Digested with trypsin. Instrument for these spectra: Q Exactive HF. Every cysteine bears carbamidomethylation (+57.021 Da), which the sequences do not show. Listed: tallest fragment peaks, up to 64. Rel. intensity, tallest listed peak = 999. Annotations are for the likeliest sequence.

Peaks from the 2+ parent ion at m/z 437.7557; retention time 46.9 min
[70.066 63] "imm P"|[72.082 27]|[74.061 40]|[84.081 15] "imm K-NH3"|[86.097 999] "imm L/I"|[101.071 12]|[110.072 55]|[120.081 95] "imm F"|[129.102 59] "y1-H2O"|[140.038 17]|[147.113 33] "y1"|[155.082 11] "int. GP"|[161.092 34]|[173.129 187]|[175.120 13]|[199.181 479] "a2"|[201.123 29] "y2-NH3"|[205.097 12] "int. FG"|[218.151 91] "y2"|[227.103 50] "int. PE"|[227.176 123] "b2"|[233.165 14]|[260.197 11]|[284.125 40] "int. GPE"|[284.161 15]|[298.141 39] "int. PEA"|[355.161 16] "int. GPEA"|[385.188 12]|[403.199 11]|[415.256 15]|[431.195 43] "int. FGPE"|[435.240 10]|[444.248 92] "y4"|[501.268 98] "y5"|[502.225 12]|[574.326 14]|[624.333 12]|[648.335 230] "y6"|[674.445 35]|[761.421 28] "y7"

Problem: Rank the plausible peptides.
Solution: LLFGPEAK
Confidence: very strong, 99%

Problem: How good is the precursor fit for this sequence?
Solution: Expected m/z 437.7553; deviation +1.0 ppm.

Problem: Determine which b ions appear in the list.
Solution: b2.

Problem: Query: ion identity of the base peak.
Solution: At m/z 86.097: imm L/I, corresponding to the immonium ion of leucine or isoleucine.